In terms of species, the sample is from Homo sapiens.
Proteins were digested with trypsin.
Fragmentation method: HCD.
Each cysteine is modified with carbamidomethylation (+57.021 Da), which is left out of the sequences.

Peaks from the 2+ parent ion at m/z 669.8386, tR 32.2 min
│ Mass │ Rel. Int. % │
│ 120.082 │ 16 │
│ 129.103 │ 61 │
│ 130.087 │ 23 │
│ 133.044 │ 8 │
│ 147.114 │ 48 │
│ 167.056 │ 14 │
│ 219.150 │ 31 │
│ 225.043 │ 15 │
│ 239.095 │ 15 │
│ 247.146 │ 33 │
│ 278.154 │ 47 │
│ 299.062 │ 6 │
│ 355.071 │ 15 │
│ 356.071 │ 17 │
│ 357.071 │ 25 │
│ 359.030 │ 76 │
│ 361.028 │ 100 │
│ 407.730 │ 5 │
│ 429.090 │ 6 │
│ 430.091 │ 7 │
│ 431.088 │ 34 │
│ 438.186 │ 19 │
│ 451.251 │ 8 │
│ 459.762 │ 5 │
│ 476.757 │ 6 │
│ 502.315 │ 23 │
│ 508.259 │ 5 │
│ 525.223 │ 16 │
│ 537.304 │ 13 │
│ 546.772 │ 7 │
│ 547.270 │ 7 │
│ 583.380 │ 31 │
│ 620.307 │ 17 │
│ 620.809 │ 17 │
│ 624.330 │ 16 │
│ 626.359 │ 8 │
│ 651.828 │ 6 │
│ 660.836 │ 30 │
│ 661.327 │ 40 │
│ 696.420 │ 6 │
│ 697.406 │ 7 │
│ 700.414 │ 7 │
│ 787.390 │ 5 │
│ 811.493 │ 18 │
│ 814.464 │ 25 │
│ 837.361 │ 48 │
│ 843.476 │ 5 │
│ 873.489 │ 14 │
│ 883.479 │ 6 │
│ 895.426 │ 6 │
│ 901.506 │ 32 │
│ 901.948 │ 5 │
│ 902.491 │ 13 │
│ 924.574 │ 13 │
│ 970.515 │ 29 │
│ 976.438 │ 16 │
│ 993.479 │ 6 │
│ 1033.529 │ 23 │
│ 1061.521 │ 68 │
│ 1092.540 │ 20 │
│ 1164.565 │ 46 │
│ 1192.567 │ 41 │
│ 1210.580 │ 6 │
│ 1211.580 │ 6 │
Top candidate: VFVRPTNSCMK
Probability: 0.99
Molecular formula: C57H95N17O16S2 | Calculated mass: 1337.6584 Da | Mass error: +3.2 ppm
Interpreted peaks: 147.114 = y1 | 278.154 = y2 | 438.186 = y3 | 525.223 = y4 | 837.361 = y7 | 993.479 = y8 | 1092.540 = y9 | 546.772 = y9++ | 620.307 = y10++ | 247.146 = b2 | 502.315 = b4 | 700.414 = b6 | 814.464 = b7 | 407.730 = b7++ | 901.506 = b8 | 451.251 = b8++ | 1061.521 = b9 | 1192.567 = b10 | 129.103 = y1-H2O | 130.087 = y1-NH3 | 976.438 = y8-NH3 | 883.479 = b8-H2O | 219.150 = a2 | 1033.529 = a9 | 1164.565 = a10 | 660.836 = prec-H2O++ | 661.327 = prec-NH3++ | 120.082 = immonium F | 133.044 = immonium C(cam) | 547.270 = y9++ iso1 | 620.809 = y10++ iso1